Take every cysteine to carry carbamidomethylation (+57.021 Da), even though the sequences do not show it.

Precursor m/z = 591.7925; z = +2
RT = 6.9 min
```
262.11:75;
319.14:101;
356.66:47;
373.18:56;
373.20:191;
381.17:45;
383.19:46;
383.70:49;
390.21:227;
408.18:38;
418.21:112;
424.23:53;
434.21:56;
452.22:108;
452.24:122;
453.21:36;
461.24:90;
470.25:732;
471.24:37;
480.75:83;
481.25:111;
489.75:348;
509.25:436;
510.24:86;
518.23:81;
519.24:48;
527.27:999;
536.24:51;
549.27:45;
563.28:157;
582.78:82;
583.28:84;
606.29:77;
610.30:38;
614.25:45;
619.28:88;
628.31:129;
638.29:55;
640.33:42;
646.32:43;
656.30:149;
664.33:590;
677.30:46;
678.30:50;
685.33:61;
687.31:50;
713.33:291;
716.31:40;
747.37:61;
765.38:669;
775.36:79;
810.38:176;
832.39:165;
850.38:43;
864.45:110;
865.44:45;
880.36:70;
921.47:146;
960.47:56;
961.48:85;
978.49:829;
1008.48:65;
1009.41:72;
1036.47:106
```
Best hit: GFGGVTHGPPEK (prob. 99%)
Intensity explained: 74%; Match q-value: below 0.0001; Neutral mass: 1181.570 Da; Order not fixed by the main ion series: P10-E11
Assignments:
262.11: b3
319.14: b4
373.20: y3
381.17: int GPPE
390.21: a5
418.21: b5
452.24: y4-H2O
461.24: y9^2+
470.25: y4
480.75: y10-H2O^2+
489.75: y10^2+
527.27: y5
563.28: y11^2+
582.78: parent-H2O^2+
583.28: parent-NH3^2+
628.31: a7
646.32: y6-H2O
656.30: b7
664.33: y6
685.33: a8
713.33: b8
747.37: y7-H2O
765.38: y7
810.38: b9
864.45: y8
921.47: y9
960.47: y10-H2O
978.49: y10
1008.48: a11
1036.47: b11

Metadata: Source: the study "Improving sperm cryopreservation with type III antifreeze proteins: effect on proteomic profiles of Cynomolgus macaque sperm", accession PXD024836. Sample details: organism: Macaca fascicularis; material: sperm. Enzymatic digestion was performed using trypsin. MS used: timsTOF Pro.